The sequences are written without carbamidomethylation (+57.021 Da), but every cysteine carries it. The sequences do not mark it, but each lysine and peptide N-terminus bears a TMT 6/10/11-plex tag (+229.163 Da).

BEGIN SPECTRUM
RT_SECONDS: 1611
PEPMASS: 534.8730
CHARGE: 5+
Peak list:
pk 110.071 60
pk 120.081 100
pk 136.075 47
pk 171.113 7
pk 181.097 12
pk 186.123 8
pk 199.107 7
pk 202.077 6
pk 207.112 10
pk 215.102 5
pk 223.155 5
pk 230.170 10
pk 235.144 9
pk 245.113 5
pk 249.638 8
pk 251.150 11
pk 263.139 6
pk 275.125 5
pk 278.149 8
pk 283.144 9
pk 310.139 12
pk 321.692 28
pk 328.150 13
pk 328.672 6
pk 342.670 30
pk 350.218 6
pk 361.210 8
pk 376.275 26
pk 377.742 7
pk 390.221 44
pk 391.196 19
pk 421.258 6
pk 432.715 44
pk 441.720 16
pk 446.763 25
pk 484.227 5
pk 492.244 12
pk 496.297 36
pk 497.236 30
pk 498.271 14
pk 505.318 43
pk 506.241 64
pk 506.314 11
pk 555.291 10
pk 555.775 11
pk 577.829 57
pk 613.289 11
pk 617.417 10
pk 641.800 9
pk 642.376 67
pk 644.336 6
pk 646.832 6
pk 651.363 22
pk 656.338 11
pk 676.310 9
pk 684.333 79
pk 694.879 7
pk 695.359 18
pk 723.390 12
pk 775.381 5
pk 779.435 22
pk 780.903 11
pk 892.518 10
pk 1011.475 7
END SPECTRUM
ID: MHGEPTEVDGSFYVLHHEK, near certain, 99%
Modifications: only the fixed ones
Formula: C114[13C]8H182N28[15N]2O35S
Calculated monoisotopic mass: 2669.3314 Da
Intensity explained: 90%
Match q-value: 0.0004
Protein match: ATP synthase subunit a (atpB, A0A1Z3W0S4)
Residues: 94-112
Precursor neutral mass: 2669.329 Da
Peptide ends: one end was not made by the enzyme
Identified fragments: 110.07 = imm(H), 120.08 = imm(F), 136.08 = imm(Y), 171.11 = int. PT-CO, 181.10 = int. PT-H2O, 199.11 = int. PT, 215.10 = int. VD, 223.16 = int. LH-CO, 230.17 = tag ion, 235.14 = int. YV-CO, 249.64 = b2++, 251.15 = int. LH, 263.14 = int. YV, 275.13 = int. HH, 278.15 = b3++, 310.14 = int. EPT-H2O, 321.69 = y3++, 328.15 = int. EPT, 342.67 = b4++, 350.22 = int. VLH, 361.21 = b1+, 376.28 = y1+, 390.22 = y4++, 391.20 = b5++, 432.72 = b6-H2O++, 441.72 = b6++, 446.76 = y5++, 496.30 = y6++, 497.24 = b7-H2O++, 498.27 = b2+, 505.32 = y2+, 506.24 = b7++, 555.29 = b3+, 555.78 = b8++, 577.83 = y7++, 613.29 = b9++, 641.80 = b10++, 642.38 = y3+, 651.36 = y8++, 656.34 = a4+, 676.31 = b11-H2O++, 684.33 = b4+, 694.88 = y9++, 723.39 = y10++, 779.44 = y4+, 780.90 = y11++, 892.52 = y5+, 1011.48 = b7+

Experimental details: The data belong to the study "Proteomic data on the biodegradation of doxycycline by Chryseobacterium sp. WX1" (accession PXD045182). Organism(s): Chryseobacterium sp. P567. Recorded for this sample: strain: WX1; material: cells; time: 24 h; medium: doxycycline degradation medium. Protease used: trypsin. Instrument: Orbitrap Exploris 480; fragmentation: HCD.